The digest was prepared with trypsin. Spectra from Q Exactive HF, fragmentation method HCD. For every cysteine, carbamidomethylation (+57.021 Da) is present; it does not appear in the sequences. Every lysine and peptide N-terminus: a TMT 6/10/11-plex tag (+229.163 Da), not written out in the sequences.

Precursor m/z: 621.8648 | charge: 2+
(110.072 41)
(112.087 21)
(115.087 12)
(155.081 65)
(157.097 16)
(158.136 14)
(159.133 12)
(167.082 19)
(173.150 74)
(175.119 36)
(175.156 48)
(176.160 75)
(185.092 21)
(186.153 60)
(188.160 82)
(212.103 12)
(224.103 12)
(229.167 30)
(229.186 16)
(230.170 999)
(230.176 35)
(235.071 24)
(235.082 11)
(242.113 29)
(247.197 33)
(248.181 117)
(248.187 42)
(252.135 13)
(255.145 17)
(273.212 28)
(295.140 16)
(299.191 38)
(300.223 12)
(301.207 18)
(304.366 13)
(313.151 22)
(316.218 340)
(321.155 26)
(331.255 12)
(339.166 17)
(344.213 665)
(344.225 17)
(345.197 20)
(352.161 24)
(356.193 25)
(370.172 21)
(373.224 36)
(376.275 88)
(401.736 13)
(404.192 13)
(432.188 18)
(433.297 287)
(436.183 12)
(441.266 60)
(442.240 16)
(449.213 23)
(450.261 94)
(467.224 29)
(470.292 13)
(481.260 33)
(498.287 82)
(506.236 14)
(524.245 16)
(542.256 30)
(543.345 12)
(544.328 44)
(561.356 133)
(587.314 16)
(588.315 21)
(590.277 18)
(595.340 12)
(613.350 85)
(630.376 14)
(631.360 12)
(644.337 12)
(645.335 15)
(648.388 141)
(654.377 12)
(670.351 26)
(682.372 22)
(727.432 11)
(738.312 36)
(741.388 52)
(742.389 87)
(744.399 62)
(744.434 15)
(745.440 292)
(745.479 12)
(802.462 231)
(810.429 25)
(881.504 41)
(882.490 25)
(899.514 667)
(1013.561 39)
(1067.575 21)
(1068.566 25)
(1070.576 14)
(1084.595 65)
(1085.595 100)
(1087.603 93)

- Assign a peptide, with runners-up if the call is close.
  NPGPSQGK
Confidence: 99%
Could also be: n/a

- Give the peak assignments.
  int(PG)	155.081
int(PS-CO)	157.097
int(PS-H2O)	167.082
int(PS)	185.092
int(GPS-H2O)	224.103
tag ion	230.170
int(GPS)	242.113
int(PGP)	252.135
int(PSQ-H2O)	295.140
int(PSQ)	313.151
a1	316.218
int(PGPS)	339.166
b1	344.213
int(GPSQ)	370.172
y5^2	373.224
y1	376.275
y6^2	401.736
y2	433.297
b2	441.266
y7^2	450.261
int(PGPSQ)	467.224
a3	470.292
b3-NH3	481.260
b3	498.287
int(PGPSQG)	524.245
y3-H2O	543.345
y3-NH3	544.328
y3	561.356
b4	595.340
parent-NH3^2	613.350
y4-H2O	630.376
y4-NH3	631.360
y4	648.388
a5	654.377
b5	682.372
y5-H2O	727.432
y5	745.440
y6	802.462
b6	810.429
y7-H2O	881.504
y7-NH3	882.490
y7	899.514

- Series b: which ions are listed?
  b1, b2, b3, b4, b5 and b6.

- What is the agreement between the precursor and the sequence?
  theoretical_mz=621.8640; error=+1.3 ppm.